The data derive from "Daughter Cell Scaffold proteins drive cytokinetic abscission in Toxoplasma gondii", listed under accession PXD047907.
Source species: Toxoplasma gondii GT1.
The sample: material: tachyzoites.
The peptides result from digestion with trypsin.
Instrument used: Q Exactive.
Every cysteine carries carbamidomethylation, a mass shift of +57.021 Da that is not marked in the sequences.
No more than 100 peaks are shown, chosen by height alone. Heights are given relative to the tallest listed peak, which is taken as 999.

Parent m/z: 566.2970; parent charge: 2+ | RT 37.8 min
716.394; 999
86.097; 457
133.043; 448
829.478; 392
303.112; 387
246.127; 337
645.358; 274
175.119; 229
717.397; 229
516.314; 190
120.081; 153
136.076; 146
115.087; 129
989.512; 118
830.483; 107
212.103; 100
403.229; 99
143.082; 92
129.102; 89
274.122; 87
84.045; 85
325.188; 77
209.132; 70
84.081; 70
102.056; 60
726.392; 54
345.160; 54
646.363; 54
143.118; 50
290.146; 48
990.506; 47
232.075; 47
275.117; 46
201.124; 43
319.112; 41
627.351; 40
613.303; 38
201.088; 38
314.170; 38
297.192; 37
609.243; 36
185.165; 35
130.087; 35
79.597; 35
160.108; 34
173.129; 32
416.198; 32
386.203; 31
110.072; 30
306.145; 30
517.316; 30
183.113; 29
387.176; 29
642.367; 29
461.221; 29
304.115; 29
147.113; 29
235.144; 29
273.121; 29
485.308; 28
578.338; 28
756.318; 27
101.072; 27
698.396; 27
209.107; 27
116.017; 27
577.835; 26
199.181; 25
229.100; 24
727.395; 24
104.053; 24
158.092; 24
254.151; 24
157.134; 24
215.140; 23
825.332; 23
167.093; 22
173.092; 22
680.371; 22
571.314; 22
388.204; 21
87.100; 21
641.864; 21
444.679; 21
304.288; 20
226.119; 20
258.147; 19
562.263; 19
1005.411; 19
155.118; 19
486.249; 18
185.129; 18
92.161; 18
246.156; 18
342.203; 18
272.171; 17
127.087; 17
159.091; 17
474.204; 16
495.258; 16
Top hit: AACIAEILDR
Confidence in the match: 0.99
Competing matches: none
Formula: C47H82N14O16S | Monoisotopic mass: 1130.5754 Da | Protein match: Bromodomain-containing protein (TGGT1_263580, A0A125YZ61)
Identified fragments: 716.394 is y6+, 86.097 is L/I immonium, 133.043 is C(cam) immonium, 829.478 is y7+, 303.112 is b3+, 246.127 is int. CI-CO, 645.358 is y5+, 175.119 is y1+, 717.397 is y6+ isotope, 516.314 is y4+, 115.087 is a2+, 989.512 is y8+, 830.483 is y7+ isotope, 403.229 is y3+, 143.082 is b2+, 274.122 is int. CI, 84.045 is E-H2O immonium, 102.056 is E immonium, 345.160 is int. ACI, 646.363 is y5+ isotope, 290.146 is y2+, 232.075 is int. AC, 275.117 is a3+, 627.351 is y5-H2O+, 201.088 is int. AE, 314.170 is int. IAE, 416.198 is b4+, 386.203 is y3-NH3+, 517.316 is y4+ isotope, 304.115 is b3+ isotope, 273.121 is y2-NH3+, 158.092 is y1-NH3+, 157.134 is int. IA-CO, 173.092 is int. AE-CO, 388.204 is a4+, 87.100 is L/I immonium isotope, 486.249 is y8-H2O++, 185.129 is int. IA, 342.203 is int. ILD, 474.204 is int. CIAE, 495.258 is y8++